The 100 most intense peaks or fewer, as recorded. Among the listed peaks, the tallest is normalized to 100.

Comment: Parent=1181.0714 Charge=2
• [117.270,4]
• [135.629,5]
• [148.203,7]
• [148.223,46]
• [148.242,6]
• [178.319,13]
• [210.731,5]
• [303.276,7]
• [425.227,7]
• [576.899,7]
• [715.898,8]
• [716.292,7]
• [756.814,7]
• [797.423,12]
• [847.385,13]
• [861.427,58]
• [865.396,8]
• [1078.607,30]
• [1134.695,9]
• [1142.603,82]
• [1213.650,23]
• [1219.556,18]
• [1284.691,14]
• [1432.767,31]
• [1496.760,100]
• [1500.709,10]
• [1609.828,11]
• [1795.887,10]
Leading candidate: YESSVGELPDAAPALPNAGSM(ox)LR, probability 90%
Formula: C101H161N27O36S
Explained intensity: 73%
Protein: Mitochondrial carrier domain-containing protein (FGENESH: predicted gene_8.403, A0A0K3CJ60)
Protein's organism: Rhodotorula toruloides
Order not shown by the fragments: Y1-V5, G6-E7, P9-D10, P13-L15, P16-R23
Explained peaks: b8-H2O (847.39), y8 (861.43), b8 (865.40), y11-CH4SO (1078.61), y11 (1142.60), y12 (1213.65), b12 (1219.56), y13 (1284.69), y15-CH4SO (1432.77), y15 (1496.76), b15 (1500.71), y16 (1609.83), y18 (1795.89)

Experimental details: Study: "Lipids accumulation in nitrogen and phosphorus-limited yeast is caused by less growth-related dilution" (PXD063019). The study covers Yarrowia lipolytica and Rhodotorula toruloides. Sample details: strain: IFO0880; material: cells; method: label-free data-dependent acquisition, Orbitrap Fusion Lumos. Enzymatic digestion was performed using trypsin. The data were collected using HCD fragmentation.